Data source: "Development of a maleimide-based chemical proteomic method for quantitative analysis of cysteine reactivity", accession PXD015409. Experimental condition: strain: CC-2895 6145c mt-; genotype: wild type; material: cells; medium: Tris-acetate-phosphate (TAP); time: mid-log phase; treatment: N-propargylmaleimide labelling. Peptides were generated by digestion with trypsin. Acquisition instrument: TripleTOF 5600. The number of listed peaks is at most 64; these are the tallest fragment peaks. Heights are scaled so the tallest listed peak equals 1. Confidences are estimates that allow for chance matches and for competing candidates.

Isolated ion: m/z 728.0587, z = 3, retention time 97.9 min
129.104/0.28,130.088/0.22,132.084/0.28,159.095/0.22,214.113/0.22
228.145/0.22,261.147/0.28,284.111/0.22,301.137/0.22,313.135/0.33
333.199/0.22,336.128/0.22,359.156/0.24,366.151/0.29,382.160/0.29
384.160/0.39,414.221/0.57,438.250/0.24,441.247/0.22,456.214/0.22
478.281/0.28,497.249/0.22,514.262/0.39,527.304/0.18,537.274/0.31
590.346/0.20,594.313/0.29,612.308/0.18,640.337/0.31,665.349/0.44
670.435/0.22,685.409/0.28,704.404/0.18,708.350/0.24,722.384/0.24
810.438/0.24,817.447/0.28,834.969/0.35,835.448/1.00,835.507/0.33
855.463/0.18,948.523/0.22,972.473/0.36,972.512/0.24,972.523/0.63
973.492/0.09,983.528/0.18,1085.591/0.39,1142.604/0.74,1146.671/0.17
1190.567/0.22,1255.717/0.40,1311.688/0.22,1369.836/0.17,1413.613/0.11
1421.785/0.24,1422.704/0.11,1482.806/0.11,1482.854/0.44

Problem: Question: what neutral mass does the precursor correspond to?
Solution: 2181.154 Da. Working: subtract the proton mass 1.00728 from the m/z, then multiply by 3.

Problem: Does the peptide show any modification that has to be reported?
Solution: No modifications to list.

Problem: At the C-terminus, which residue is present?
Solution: K = lysine.

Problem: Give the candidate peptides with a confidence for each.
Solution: AGASNLWNLLGLHGLAGGFWK
P(correct): 99%
Other possibilities: none

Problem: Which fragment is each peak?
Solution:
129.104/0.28 y1-H2O+,130.088/0.22 y1-NH3+,132.084/0.28 ?,159.095/0.22 ?,214.113/0.22 ?
228.145/0.22 ?,261.147/0.28 ?,284.111/0.22 ?,301.137/0.22 ?,313.135/0.33 ?
333.199/0.22 ?,336.128/0.22 ?,359.156/0.24 ?,366.151/0.29 ?,382.160/0.29 ?
384.160/0.39 ?,414.221/0.57 ?,438.250/0.24 ?,441.247/0.22 ?,456.214/0.22 ?
478.281/0.28 ?,497.249/0.22 ?,514.262/0.39 b6+,527.304/0.18 ?,537.274/0.31 y4+
590.346/0.20 ?,594.313/0.29 y5+,612.308/0.18 ?,640.337/0.31 ?,665.349/0.44 y6+
670.435/0.22 ?,685.409/0.28 ?,704.404/0.18 ?,708.350/0.24 ?,722.384/0.24 precursor-NH3+++
810.438/0.24 ?,817.447/0.28 ?,834.969/0.35 y15++,835.448/1.00 y8+,835.507/0.33 ?
855.463/0.18 ?,948.523/0.22 y17++,972.473/0.36 ?,972.512/0.24 y9+,972.523/0.63 ?
973.492/0.09 ?,983.528/0.18 y18-NH3++,1085.591/0.39 y10+,1142.604/0.74 y11+,1146.671/0.17 ?
1190.567/0.22 ?,1255.717/0.40 y12+,1311.688/0.22 ?,1369.836/0.17 ?,1413.613/0.11 ?
1421.785/0.24 ?,1422.704/0.11 ?,1482.806/0.11 y14+,1482.854/0.44 ?